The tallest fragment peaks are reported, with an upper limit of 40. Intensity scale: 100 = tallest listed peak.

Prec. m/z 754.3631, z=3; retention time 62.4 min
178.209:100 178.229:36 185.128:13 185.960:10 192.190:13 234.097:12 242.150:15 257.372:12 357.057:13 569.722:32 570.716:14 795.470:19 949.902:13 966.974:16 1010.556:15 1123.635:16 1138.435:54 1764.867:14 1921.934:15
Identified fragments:
  1138.435 y9
  569.722 y9^2
  185.128 b2
  242.150 b3
  1010.556 b9
  1123.635 b10
  795.470 internal PTK[+114.0429]QLL
Sequences that fit:
- ALGSPTK[+114.0429]QLLPC[+57.0215]EMAC[+57.0215]NEK 60%
Observed mass: 2260.067 Da

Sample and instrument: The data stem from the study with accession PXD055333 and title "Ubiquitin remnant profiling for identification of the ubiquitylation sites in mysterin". Source organism: Homo sapiens. Conditions of this sample: strain: HEK293T; material: cells; genotype: mysterin wild type overexpression; extract: K-ε-GG ubiquitin remnant peptide enrichment. Protein cleavage by trypsin. For these measurements the instrument was Orbitrap Fusion Lumos and fragmentation was done by HCD.